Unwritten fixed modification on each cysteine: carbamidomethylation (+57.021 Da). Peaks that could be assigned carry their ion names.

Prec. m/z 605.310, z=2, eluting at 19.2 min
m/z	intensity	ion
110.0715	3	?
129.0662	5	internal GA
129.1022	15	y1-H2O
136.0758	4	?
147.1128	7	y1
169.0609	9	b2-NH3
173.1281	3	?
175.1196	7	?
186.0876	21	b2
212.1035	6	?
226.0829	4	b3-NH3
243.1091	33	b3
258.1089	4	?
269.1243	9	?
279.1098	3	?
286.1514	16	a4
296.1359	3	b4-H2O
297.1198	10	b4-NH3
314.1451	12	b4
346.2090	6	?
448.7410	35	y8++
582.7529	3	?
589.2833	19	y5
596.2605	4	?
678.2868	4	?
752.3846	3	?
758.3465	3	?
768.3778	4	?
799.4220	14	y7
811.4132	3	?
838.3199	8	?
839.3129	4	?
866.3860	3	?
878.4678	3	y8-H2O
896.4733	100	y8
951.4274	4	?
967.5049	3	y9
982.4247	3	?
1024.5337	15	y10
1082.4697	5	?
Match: GQGAPPLPESEK (0.99)
Modifications: none
Calculated monoisotopic mass: 1208.6037 Da
Intensity explained: 77%
Protein match: Solute carrier family 38 member 10 (Slc38a10, Q5I012)
Protein positions: 536-547
Species: Mus musculus
Neutral mass: 1208.605 Da

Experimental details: The sample derives from Mus musculus. Sample conditions: material: primary myoblasts; genotype: floxed control (Tnf flox); time: 2 days differentiation; extract: cytoplasmic protein fraction. The protease used was trypsin. Fragmentation: HCD; instrument: Orbitrap Exploris 480.